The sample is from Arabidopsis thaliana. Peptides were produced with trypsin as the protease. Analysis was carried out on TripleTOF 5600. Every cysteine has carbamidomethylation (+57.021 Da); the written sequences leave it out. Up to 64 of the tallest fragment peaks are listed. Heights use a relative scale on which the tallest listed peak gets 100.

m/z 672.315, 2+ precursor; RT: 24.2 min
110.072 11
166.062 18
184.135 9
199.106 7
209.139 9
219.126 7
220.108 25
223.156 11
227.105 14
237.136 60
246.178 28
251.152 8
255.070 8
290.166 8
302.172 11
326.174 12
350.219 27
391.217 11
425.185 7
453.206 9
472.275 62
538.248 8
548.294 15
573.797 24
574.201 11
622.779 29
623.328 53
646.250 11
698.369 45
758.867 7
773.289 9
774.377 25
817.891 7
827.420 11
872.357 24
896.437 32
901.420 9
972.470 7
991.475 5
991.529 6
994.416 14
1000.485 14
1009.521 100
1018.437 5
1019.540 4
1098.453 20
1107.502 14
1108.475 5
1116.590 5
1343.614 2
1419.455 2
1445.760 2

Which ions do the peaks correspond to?
246.18 y2 +VK
472.28 y4 +PE
698.37 y6 +PE
827.42 y7 +E
994.42 y8 +S[Phospho]
1107.50 y9 +I
622.78 y10^2 +H
237.14 b2 +VH
350.22 b3 +I
646.25 b5 +S[Phospho]E
872.36 b7 +PE
1098.45 b9 +PE
896.44 y8-98
1009.52 y9-98
573.80 y10-98^2
219.13 b2-18
548.29 b5-98
774.38 b7-98
1000.49 b9-98
209.14 a2
623.33 precursor-98^2
199.11 int(EP-28)
223.16 int(HI-28)
227.11 int(EP)
251.15 int(HI)
326.17 int(PEV)
110.07 Imm-H

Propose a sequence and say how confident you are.
VHIS[Phospho]EPEPEVK
Conf.: 99%

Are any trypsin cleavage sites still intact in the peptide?
Zero.